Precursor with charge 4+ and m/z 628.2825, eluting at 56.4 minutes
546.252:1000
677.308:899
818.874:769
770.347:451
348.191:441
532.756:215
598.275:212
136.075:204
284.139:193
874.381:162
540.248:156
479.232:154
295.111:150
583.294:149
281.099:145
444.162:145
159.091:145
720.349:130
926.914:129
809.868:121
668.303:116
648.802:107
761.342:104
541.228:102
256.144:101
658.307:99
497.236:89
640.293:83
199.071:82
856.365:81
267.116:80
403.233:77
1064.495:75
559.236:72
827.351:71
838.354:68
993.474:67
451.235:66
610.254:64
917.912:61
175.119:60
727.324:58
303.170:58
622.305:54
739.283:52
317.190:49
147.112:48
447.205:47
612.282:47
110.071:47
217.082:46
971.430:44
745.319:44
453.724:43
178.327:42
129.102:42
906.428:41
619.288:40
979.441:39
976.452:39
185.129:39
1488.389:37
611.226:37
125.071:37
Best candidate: VGDEGTVSEPWGTMASWHHEAAR
Probability: 0.99
Modified residues: none
Error: -2.9 ppm
Matched intensity: 72%
Cleavages seen: 14 of 22
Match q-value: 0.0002
Neutral mass: 2509.101 Da
Interpreted peaks:
- y1, 175.119
- y3, 317.190
- y5, 583.294
- y6, 720.349
- y7, 906.428
- y7++, 453.724
- y8, 993.474
- y8++, 497.236
- y9, 1064.495
- y9++, 532.756
- y10++, 598.275
- y11++, 648.802
- y12++, 677.308
- y13++, 770.347
- y14++, 818.874
- y14+++, 546.252
- y16++, 926.914
- y17++, 976.452
- b6, 559.236
- b7, 658.307
- b9, 874.381
- b10, 971.430
- y12-H2O++, 668.303
- y13-H2O++, 761.342
- y14-H2O++, 809.868
- y16-H2O++, 917.912
- b6-H2O, 541.228
- b7-H2O, 640.293
- b8-H2O, 727.324
- b9-H2O, 856.365
- a2, 129.102
- int SE-H2O, 199.071
- int SE, 217.082
- int PW-CO, 256.144
- int PW, 284.139
- H immonium, 110.071
- W immonium, 159.091

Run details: Species listed for the study: Yarrowia lipolytica and Rhodotorula toruloides. Recorded for this sample: strain: IFO0880; material: cells; method: label-free data-dependent acquisition, Orbitrap Fusion Lumos. The proteins underwent trypsin digestion. Method used for fragmentation: HCD.